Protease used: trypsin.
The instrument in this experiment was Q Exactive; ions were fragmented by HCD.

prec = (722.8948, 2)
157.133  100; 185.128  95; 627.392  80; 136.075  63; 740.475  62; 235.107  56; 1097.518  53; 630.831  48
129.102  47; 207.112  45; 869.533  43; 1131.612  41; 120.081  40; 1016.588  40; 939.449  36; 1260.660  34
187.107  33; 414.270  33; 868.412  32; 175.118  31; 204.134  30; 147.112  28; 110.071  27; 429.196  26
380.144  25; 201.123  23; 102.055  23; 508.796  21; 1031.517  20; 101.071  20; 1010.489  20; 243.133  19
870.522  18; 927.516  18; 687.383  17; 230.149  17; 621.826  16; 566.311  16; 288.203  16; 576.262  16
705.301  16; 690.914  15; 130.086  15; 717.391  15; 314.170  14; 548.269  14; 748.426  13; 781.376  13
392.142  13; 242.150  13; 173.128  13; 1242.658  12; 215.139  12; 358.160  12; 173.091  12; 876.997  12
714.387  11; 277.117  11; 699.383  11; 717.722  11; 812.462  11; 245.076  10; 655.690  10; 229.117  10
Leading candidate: ALEDFKAQNPAIK [confident]
Mods: none
Precursor mass error: +2.0 ppm
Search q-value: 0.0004
Precursor neutral mass: 1443.775 Da
Order not shown by the fragments: A1-L2, K6-I12
Explained peaks:
157.133  100 a2; 185.128  95 b2; 627.392  80 ?; 136.075  63 ?; 740.475  62 ?; 235.107  56 ?; 1097.518  53 b10-NH3; 630.831  48 y11++
129.102  47 y1-H2O; 207.112  45 ?; 869.533  43 ?; 1131.612  41 y10; 120.081  40 immonium F; 1016.588  40 y9; 939.449  36 ?; 1260.660  34 y11
187.107  33 ?; 414.270  33 ?; 868.412  32 ?; 175.118  31 ?; 204.134  30 ?; 147.112  28 y1; 110.071  27 ?; 429.196  26 b4
380.144  25 ?; 201.123  23 ?; 102.055  23 immonium E; 508.796  21 y9++; 1031.517  20 ?; 101.071  20 immonium Q; 1010.489  20 ?; 243.133  19 ?
870.522  18 ?; 927.516  18 ?; 687.383  17 ?; 230.149  17 ?; 621.826  16 y11-H2O++; 566.311  16 y10++; 288.203  16 ?; 576.262  16 b5
705.301  16 ?; 690.914  15 ?; 130.086  15 y1-NH3; 717.391  15 ?; 314.170  14 b3; 548.269  14 a5; 748.426  13 ?; 781.376  13 ?
392.142  13 int. EDF; 242.150  13 ?; 173.128  13 ?; 1242.658  12 ?; 215.139  12 ?; 358.160  12 int. LED; 173.091  12 ?; 876.997  12 ?
714.387  11 ?; 277.117  11 ?; 699.383  11 ?; 717.722  11 ?; 812.462  11 ?; 245.076  10 ?; 655.690  10 ?; 229.117  10 ?